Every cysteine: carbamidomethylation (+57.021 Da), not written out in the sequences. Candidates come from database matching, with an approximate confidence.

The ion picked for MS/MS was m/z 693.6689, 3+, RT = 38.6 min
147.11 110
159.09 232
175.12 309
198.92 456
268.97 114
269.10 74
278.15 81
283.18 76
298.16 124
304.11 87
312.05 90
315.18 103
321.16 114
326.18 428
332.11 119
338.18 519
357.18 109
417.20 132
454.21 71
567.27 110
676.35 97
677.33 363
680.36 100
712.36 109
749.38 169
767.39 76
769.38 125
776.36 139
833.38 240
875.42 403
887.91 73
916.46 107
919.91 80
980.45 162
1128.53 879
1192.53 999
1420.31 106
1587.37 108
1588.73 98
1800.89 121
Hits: {"IKDSEWKPDFGPAEM(ox)NAK": 0.90}
Theoretical neutral mass: 2077.9779 Da | Intensity explained: 42% | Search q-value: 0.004 | Protein: glutamate formimidoyltransferase (ftcD, A0A0B7GVZ6) | Residues: 151-168
Peak identities: 1192.53 -> y11, 1128.53 -> y11-CH4SO, 833.38 -> y8, 159.09 -> immonium W, 980.45 -> y9, 776.36 -> y7, 417.20 -> y8++, 769.38 -> y8-CH4SO, 332.11 -> int DSE, 147.11 -> y1, 712.36 -> y7-CH4SO, 916.46 -> y9-CH4SO

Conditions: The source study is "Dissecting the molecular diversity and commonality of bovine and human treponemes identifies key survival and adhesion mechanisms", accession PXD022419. Sample details: organism: Treponema phagedenis; material: cell pellet. Proteolysis: trypsin. The mass spectrometer used for acquisition was Q Exactive.